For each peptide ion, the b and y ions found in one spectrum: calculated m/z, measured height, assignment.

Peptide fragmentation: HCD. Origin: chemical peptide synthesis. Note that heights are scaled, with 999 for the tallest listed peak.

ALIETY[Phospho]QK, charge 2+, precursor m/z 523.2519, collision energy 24
147.113 (20) y1
185.128 (629) b2
275.171 (20) y2
298.213 (200) b3
427.255 (60) b4
431.191 (709) y6^2
487.733 (110) y7^2
518.201 (120) y3
528.303 (10) b5
619.249 (490) y4
748.291 (709) y5
861.375 (999) y6
974.459 (20) y7

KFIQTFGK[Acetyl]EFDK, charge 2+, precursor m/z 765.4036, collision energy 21
147.113 (410) y1
262.140 (170) y2
276.171 (340) b2
389.255 (290) b3
409.208 (320) y3
538.251 (110) y4
701.356 (130) y11^2
912.446 (460) y7
992.556 (120) b8
1013.494 (619) y8
1121.599 (160) b9
1141.552 (609) y9
1254.636 (999) y10
1268.667 (150) b10
1383.694 (639) b11
1401.705 (699) y11

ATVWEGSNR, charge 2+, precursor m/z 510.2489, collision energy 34
173.092 (150) b2
175.119 (50) y1
272.160 (10) b3
289.162 (20) y2
374.672 (30) y6^2
376.194 (30) y3
433.215 (529) y4
458.240 (30) b4
562.258 (639) y5
748.337 (999) y6
847.406 (240) y7
948.453 (10) y8

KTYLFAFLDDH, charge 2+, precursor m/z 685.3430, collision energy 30
156.077 (999) y1
230.150 (348) b2
271.104 (893) y2
386.131 (560) y3
393.213 (166) b3
499.215 (515) y4
506.297 (257) b4
646.283 (590) y5
653.366 (197) b5
717.320 (757) y6
724.403 (166) b6
864.389 (938) y7
871.471 (121) b7
977.473 (424) y8
984.555 (91) b8
1099.582 (166) b9
1140.536 (605) y9
1214.609 (197) b10
1241.584 (484) y10

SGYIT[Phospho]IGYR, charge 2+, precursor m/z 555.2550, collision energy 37
145.061 (120) b2
175.119 (400) y1
308.124 (490) b3
338.182 (90) y2
395.204 (999) y3
508.288 (549) y4
689.302 (30) y5
802.386 (20) y6

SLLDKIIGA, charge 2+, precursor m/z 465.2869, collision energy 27
147.076 (250) y2
201.123 (569) b2
260.160 (50) y3
314.207 (50) b3
365.229 (80) y7^2
373.245 (20) y4
421.771 (20) y8^2
429.234 (30) b4
501.340 (70) y5
557.329 (50) b5
616.366 (400) y6
670.413 (190) b6
729.451 (999) y7
783.497 (170) b7
840.519 (30) b8

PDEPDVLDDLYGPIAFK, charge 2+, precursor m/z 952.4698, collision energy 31
147.113 (120) y1
213.087 (999) b2
294.181 (240) y2
342.130 (789) b3
365.218 (270) y3
439.182 (40) b4
478.302 (20) y4
554.209 (280) b5
575.355 (280) y5
632.377 (519) y6
653.278 (180) b6
766.362 (80) b7
781.909 (80) y14^2
795.440 (290) y7
881.389 (50) b8
908.524 (170) y8
996.416 (50) b9
1023.551 (200) y9
1109.500 (30) b10
1138.578 (390) y10
1251.662 (410) y11
1272.563 (20) b11
1329.584 (50) b12
1350.730 (120) y12
1465.757 (80) y13
1562.810 (340) y14
1691.853 (10) y15
1806.880 (30) y16

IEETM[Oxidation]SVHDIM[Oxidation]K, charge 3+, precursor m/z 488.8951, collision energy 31
147.113 (519) y1
243.134 (879) b2
294.148 (559) y2
330.163 (100) y5^2
372.177 (40) b3
379.697 (30) y6^2
407.232 (430) y3
423.213 (160) y7^2
496.731 (320) y8^2
522.259 (480) y4
547.254 (619) y9^2
611.776 (400) y10^2
659.318 (999) y5
676.297 (470) y11^2
758.387 (230) y6
845.419 (500) y7
992.454 (160) y8
1058.446 (120) b9
1093.502 (110) y9